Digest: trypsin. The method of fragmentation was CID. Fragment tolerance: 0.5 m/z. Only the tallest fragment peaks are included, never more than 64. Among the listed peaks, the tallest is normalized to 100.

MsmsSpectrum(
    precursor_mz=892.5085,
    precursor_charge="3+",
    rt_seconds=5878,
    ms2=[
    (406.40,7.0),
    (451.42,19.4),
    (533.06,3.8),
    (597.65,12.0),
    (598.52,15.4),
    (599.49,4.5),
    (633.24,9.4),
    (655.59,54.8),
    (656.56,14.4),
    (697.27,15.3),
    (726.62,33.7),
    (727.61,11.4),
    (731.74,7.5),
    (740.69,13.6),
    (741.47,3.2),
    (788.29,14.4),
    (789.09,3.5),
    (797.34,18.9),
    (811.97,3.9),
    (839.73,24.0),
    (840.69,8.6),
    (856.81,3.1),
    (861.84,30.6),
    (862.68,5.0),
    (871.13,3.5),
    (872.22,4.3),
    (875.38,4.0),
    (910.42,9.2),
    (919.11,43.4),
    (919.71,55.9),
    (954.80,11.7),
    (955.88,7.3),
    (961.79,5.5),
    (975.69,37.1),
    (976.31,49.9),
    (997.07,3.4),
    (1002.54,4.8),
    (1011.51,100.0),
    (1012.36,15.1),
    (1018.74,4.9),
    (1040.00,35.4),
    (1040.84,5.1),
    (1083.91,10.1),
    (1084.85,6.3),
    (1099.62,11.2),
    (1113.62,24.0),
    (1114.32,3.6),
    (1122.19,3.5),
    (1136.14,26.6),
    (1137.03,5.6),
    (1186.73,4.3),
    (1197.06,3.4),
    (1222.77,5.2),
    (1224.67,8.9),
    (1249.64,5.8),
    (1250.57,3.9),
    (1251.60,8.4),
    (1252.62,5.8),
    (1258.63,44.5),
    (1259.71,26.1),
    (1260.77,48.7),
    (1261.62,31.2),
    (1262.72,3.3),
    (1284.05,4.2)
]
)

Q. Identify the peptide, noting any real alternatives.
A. [TMTpro]-TPK[TMTpro]EEAQSLEDLAGFK[TMTpro]
Conf.: very high, 99%
Runners-up: none close

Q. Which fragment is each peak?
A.
* 1011.51 = b13^2+
* 655.59 = y3
* 919.11 = b11^2+
* 975.69 = b12^2+
* 1040.00 = b14^2+
* 726.62 = y4
* 861.84 = b10^2+
* 839.73 = y5
* 451.42 = y1
* 797.34 = b9^2+
* 598.52 = y2
* 697.27 = b7^2+
* 788.29 = b9-18^2+
* 656.56 = y3 iso1
* 740.69 = b8^2+
* 597.65 = b5^2+
* 954.80 = y6
* 727.61 = y4 iso1
* 1083.91 = y7
* 633.24 = b6^2+
* 910.42 = b11-18^2+
* 840.69 = y5 iso1
* 955.88 = y6 iso1
* 406.40 = b1
* 1084.85 = y7 iso1
* 599.49 = y2 iso1
* 533.06 = b4^2+
* 871.13 = y13^2+

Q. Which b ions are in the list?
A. b1, b4, b5, b6, b7, b8, b9, b10, b11, b12, b13 and b14.

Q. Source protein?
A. Proliferation marker protein Ki-67 (MKI67, P46013), residues 1091 to 1106.

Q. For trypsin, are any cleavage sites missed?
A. The number of missed sites is 1: after K3.